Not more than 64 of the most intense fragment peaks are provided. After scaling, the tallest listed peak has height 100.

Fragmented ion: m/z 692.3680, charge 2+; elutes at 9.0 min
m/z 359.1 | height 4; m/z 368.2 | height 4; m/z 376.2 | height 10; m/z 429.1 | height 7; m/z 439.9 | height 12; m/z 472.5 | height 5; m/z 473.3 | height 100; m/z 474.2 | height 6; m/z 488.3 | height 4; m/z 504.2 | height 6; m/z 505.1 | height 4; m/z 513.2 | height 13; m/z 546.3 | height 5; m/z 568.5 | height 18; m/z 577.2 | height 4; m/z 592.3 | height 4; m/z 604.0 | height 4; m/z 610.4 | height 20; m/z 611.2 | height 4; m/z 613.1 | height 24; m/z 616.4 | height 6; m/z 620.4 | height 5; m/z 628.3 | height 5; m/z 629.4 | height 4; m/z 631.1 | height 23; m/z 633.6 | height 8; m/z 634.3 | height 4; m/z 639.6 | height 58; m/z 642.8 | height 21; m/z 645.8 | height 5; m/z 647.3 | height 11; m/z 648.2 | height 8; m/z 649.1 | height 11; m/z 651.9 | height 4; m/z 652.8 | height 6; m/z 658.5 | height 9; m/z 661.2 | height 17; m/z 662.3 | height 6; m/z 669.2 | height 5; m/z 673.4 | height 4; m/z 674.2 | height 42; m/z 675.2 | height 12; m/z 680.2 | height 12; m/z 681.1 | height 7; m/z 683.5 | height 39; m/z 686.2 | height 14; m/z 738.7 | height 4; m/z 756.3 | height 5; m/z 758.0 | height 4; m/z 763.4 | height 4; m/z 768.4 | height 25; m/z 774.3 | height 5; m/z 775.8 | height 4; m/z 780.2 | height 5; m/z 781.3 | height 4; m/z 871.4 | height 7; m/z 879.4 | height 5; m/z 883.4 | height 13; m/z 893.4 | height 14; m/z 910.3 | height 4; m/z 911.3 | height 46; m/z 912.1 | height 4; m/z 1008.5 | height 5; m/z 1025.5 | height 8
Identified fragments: 376.2 (y1); 473.3 (y2); 610.4 (y3); 768.4 (y5); 1025.5 (y7); 513.2 (y7++); 642.8 (y9++); 359.1 (b3); 488.3 (b4); 673.4 (b6); 774.3 (b7); 911.3 (b8); 592.3 (y3-H2O); 879.4 (y6-NH3); 439.9 (y6-H2O++); 756.3 (b7-H2O); 893.4 (b8-H2O); 883.4 (a8); 683.5 (parent-H2O++); 474.2 (y2 isotope); 611.2 (y3 isotope); 912.1 (b8 isotope)
Candidate peptides:
1. VMQEQGTHPK(tmt) | 99%
PTMs: a TMT 6/10/11-plex tag on K10 | Formula: C56[13C]4H99N16[15N]O18S | Monoisotopic mass: 1382.7179 Da | Share of listed intensity explained: 48% | Backbone bonds with an ion: 8 of 9 | Protein match: Myosin-9 (MYH9, P35579) | Protein positions: 546-555 | Taxon: Homo sapiens | Observed mass: 1382.721 Da

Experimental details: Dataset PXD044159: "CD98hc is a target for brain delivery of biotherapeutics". The sample was prepared from Homo sapiens. Brain capillaries lysed in DDM buffer, sonicated, reduced/alkylated, TCA-precipitated, LysC/trypsin digested, TMT 10-plex labelled, pooled, high-pH reversed-phase fractionated into 8 fractions; LC-MS2/MS3 on Orbitrap Fusion. The protein sample was treated with trypsin for digestion. MS/MS on Orbitrap Fusion, fragmentation by CID. MS2 resolution: low (0.5 m/z tolerance).